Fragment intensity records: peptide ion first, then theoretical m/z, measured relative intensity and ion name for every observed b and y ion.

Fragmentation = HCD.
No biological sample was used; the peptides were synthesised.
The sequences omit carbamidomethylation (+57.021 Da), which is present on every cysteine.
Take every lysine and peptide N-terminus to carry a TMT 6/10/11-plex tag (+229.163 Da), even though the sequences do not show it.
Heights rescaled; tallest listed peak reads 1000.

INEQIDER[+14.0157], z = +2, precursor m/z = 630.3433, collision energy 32
318.177 : 1000 y2
942.509 : 350 b6
189.135 : 140 y1
343.254 : 80 b1
714.398 : 50 b4
586.340 : 40 b3
917.432 : 40 y7
1071.552 : 40 b7
457.297 : 30 b2
827.482 : 30 b5
674.347 : 20 y5
433.204 : 10 y3

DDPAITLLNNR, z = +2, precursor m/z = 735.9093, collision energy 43
460.224 : 1000 b2
1011.595 : 740 y9
345.197 : 430 b1
628.314 : 380 b4
175.119 : 310 y1
741.398 : 180 b5
842.446 : 120 b6
557.277 : 100 b3
516.289 : 90 y4
289.162 : 70 y2
730.421 : 70 y6
403.205 : 50 y3
955.530 : 50 b7
1126.621 : 50 y10
914.542 : 30 y8
1296.700 : 20 b10

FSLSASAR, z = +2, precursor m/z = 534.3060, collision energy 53
175.119 : 1000 y1
464.271 : 940 b2
377.239 : 550 b1
577.355 : 310 b3
664.387 : 290 b4
246.156 : 100 y2
404.225 : 80 y4
333.188 : 50 y3
491.257 : 50 y5
691.373 : 40 y7

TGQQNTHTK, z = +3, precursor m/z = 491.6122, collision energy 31
477.323 : 1000 y2
614.382 : 540 y3
376.276 : 360 y1
516.298 : 360 b3
859.447 : 360 b6
307.695 : 330 y3 2+
644.357 : 300 b4
758.399 : 300 b5
498.757 : 170 b7 2+
358.219 : 150 y4 2+
715.430 : 140 y4
549.281 : 110 b8 2+
388.239 : 80 b2
415.240 : 80 y5 2+
331.218 : 30 b1
829.473 : 30 y5

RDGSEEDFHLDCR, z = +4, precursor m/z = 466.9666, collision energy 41
509.736 : 1000 b7 2+
335.150 : 730 y2
563.261 : 270 y4
452.222 : 180 b6 2+
175.119 : 160 y1
387.701 : 140 b5 2+
450.177 : 140 y3
1018.464 : 130 b7
350.663 : 110 y5 2+
251.153 : 100 b2 2+
583.270 : 80 b8 2+
700.320 : 50 y5
774.394 : 30 b5
193.639 : 20 b1 2+
323.180 : 20 b4 2+
386.271 : 20 b1
546.232 : 20 y8 2+
903.437 : 20 b6
279.664 : 10 b3 2+
424.198 : 10 y6 2+

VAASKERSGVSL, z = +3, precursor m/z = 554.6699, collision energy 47
329.239 : 1000 b1
219.134 : 750 y2
400.276 : 720 b2
132.102 : 660 y1
458.305 : 660 b5 2+
471.313 : 450 b3
522.826 : 430 b6 2+
618.357 : 260 y6
667.385 : 230 y11 2+
558.345 : 210 b4
1333.764 : 120 y11
631.867 : 80 y10 2+
644.393 : 80 b8 2+
596.348 : 60 y9 2+
672.904 : 60 b9 2+
747.400 : 60 y7
552.832 : 50 y8 2+
1191.689 : 40 y9
1262.727 : 40 y10
318.202 : 20 y3

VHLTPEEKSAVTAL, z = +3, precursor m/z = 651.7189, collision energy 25
825.485 : 1000 b11 2+
680.429 : 891 b4
340.718 : 691 b4 2+
637.364 : 618 y10 2+
775.951 : 491 b10 2+
304.187 : 273 y3
203.139 : 255 y2
696.916 : 255 b8 2+
876.009 : 255 b12 2+
466.298 : 182 b2
579.382 : 182 b3
911.527 : 182 b13 2+
290.194 : 127 b3 2+
1273.720 : 127 y10
740.432 : 109 b9 2+
132.102 : 91 y1
453.766 : 91 b6 2+
403.255 : 73 y4
329.239 : 55 b1
687.888 : 36 y11 2+
744.430 : 36 y12 2+
918.582 : 36 y7
1047.625 : 36 y8
389.245 : 18 b5 2+
561.324 : 18 y6

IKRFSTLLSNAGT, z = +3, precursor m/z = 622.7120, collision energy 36
810.006 : 1000 b10 2+
752.984 : 490 b9 2+
709.468 : 370 b8 2+
120.066 : 350 y1
652.926 : 310 b7 2+
177.087 : 190 y2
596.384 : 190 b6 2+
845.524 : 110 b11 2+
874.035 : 100 b12 2+
343.254 : 30 b1
545.860 : 30 b5 2+
248.124 : 20 y3
428.810 : 20 b3 2+

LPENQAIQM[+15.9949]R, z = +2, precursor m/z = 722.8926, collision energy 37
343.254 : 1000 b1
882.488 : 258 b6
175.119 : 194 y1
995.572 : 145 b7
811.451 : 129 b5
1102.531 : 129 y9
569.350 : 97 b3
683.393 : 65 b4
1123.631 : 65 b8
876.436 : 32 y7
440.307 : 16 b2

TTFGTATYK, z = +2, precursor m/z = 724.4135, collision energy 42
331.218 : 1000 b1
376.276 : 980 y1
432.266 : 720 b2
539.339 : 470 y2
640.387 : 370 y3
737.403 : 360 b5
636.355 : 330 b4
579.334 : 250 b3
711.424 : 250 y4
808.440 : 230 b6
869.493 : 230 y6
909.488 : 160 b7
1016.561 : 110 y7
812.472 : 90 y5
1117.609 : 90 y8
1072.551 : 30 b8